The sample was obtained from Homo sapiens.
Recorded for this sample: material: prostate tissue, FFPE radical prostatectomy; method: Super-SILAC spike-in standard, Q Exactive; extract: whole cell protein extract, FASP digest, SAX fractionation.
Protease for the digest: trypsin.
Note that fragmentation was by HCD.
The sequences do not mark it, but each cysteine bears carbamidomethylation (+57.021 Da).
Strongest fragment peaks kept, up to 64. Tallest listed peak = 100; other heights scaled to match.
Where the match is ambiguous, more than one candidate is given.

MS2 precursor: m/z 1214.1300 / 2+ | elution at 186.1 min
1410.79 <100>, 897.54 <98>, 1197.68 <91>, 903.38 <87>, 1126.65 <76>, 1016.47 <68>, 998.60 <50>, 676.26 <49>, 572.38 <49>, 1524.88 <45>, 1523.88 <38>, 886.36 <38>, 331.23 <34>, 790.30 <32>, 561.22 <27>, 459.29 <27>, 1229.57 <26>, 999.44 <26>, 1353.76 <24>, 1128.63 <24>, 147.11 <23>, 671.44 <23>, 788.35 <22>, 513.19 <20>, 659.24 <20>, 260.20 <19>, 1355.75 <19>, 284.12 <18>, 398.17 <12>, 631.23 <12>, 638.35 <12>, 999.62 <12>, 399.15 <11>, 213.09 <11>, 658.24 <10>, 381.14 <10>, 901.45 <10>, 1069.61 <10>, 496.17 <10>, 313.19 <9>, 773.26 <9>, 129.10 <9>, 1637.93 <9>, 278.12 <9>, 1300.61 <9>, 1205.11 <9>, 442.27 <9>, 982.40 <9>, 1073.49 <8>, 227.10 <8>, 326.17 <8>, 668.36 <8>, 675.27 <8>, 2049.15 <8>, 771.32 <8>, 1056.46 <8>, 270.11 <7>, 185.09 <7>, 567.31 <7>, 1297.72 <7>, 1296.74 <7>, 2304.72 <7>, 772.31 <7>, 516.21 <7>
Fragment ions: 147.11 = y1, 260.20 = y2, 331.23 = y3, 459.29 = y4, 572.38 = y5, 671.44 = y6, 897.54 = y8, 998.60 = y9, 1069.61 = y10, 1126.65 = y11, 1197.68 = y12, 1296.74 = y13, 1353.76 = y14, 1410.79 = y15, 1523.88 = y16, 213.09 = b2, 270.11 = b3, 399.15 = b4, 513.19 = b5, 676.26 = b6, 790.30 = b7, 903.38 = b8, 1016.47 = b9, 1073.49 = b10, 1229.57 = b12, 1300.61 = b13, 129.10 = y1-18, 442.27 = y4-17, 381.14 = b4-18, 496.17 = b5-17, 658.24 = b6-18, 659.24 = b6-17, 773.26 = b7-17, 886.36 = b8-17, 999.44 = b9-17, 1056.46 = b10-17, 185.09 = a2, 1205.11 = p-17^2+, 227.10 = internal PE, 278.12 = internal NY, 284.12 = internal PGE, 313.19 = internal LQA, 326.17 = internal PEV, 398.17 = internal PGEN, 567.31 = internal PEVLQ, 638.35 = internal PEVLQA, 675.27 = internal PGENYN, 1524.88 = y16 13C
Plausible peptides:
- DPGENYNLLGGVAGATPEVLQALK isolated at M+1 (90%)
Mods: none
Calculated mass: 2425.2489 Da
Explained intensity: 87%
Protein: Arylsulfatase A (ARSA, P15289)
Stretches of unproven order: D1-P2, P17-E18